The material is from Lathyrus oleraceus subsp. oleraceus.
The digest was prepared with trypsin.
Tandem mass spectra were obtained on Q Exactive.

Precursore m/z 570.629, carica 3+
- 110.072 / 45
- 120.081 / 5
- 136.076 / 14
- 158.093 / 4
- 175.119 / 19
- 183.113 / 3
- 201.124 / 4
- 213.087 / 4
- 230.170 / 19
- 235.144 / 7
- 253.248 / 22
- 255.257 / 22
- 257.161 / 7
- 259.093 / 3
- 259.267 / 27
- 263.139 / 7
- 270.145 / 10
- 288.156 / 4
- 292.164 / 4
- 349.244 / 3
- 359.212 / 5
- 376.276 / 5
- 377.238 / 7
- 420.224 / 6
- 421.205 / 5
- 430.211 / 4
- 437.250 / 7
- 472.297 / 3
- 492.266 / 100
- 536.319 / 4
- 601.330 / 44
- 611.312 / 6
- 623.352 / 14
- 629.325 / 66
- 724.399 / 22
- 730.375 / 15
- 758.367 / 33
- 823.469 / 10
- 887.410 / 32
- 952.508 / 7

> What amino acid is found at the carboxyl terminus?
Arginine, symbol R.

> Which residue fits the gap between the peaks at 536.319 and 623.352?
Difference 87.033, in line with serine (S) (residue mass 87.032).

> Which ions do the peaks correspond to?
[(110.072, "H immonium"), (120.081, "F immonium"), (136.076, "Y immonium"), (158.093, "y1-NH3"), (175.119, "y1"), (183.113, "int. VT-H2O"), (201.124, "int. VT"), (230.170, "cleaved tag"), (235.144, "int. VY-CO"), (257.161, "y2-NH3"), (259.093, "int. EE"), (263.139, "int. VY"), (270.145, "int. VTS-H2O"), (288.156, "int. VTS"), (349.244, "a1"), (377.238, "b1"), (420.224, "y3-NH3"), (437.250, "y3"), (492.266, "b2"), (536.319, "y4"), (601.330, "a3"), (611.312, "b3-H2O"), (623.352, "y5"), (629.325, "b3"), (724.399, "y6"), (730.375, "a4"), (758.367, "b4"), (823.469, "y7"), (887.410, "b5"), (952.508, "y8")]

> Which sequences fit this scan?
1) (+229.16)-FDHEEVTSVYVR: 99%

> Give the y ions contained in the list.
y1, y3, y4, y5, y6, y7 and y8.

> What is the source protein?
G3BP-like protein (KIW84_031958, A0A9D5AY48, Pisum sativum), residues 321 to 332.